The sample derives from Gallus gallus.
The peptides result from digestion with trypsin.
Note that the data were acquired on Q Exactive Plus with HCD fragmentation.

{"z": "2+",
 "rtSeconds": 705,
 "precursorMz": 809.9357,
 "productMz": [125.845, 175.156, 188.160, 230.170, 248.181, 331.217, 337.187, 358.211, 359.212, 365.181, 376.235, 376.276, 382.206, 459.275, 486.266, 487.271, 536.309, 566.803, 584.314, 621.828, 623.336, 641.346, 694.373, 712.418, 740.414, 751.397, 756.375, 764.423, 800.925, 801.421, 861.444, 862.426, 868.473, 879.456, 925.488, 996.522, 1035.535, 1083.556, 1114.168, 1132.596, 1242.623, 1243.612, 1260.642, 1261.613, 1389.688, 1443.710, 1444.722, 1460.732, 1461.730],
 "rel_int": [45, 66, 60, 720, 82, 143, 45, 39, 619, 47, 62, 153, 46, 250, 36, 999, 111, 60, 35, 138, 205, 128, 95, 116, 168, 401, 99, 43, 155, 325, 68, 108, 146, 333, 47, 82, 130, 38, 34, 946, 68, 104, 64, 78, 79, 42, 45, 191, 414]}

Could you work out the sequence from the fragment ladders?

Precursor neutral mass is 1617.857 Da (m/z 809.9357, charge state 2+).

Reading from the C-terminal end, the y series starts at water plus a proton (19.018):
y1 376.276: +357.258 = K(+229.16)
y2 536.309: +160.033 = C(+57.02)
y3 623.336: +87.027 = S
y4 694.373: +71.037 = A
y5 751.397: +57.024 = G
y6 879.456: +128.059 = Q
y8 1035.535: +156.079 = a gap that may be G + V (this step gives no order)
y9 1132.596: +97.061 = P
y10 1260.642: +128.046 = Q
Intact peptide (MH+) less the final y ion: 358.22 = E with the terminal +229.16

b ladder, read from the N-terminal end, beginning with a proton (1.007):
b1 359.212: +358.205 = E with the terminal +229.16
b2 487.271: +128.059 = Q
b3 584.314: +97.043 = P
b4 641.346: +57.032 = G
b5 740.414: +99.068 = V
b6 868.473: +128.059 = Q
b7 925.488: +57.015 = G
b8 996.522: +71.034 = A
b9 1083.556: +87.034 = S
The whole peptide (MH+ - H2O) lies 517.30 above the last b ion, matching a gap that may be C(+57.02) + K(+229.16) (this step gives no order)

The matching sequence is [+229.1629]-EQPGVQGASC[+57.0215]K[+229.1629], which has a calculated mass of 1617.855 Da.

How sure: almost certain
Explained peaks: 487.271 [b2], 1132.596 [y9], 230.170 [tag ion], 359.212 [b1], 751.397 [y5], 879.456 [y6], 801.421 [prec-NH3(2+)], 459.275 [a2], 623.336 [y3], 740.414 [b5], 800.925 [prec-H2O(2+)], 376.276 [y1], 868.473 [b6], 331.217 [a1], 621.828 [y10-H2O(2+)], 1035.535 [y8], 641.346 [b4], 712.418 [a5], 536.309 [y2], 862.426 [y6-NH3], 1243.612 [b10], 694.373 [y4], 996.522 [b8], 861.444 [y6-H2O], 1260.642 [y10], 566.803 [y9(2+)], 925.488 [b7], 382.206 [QPGV internal], 1083.556 [b9], 584.314 [b3]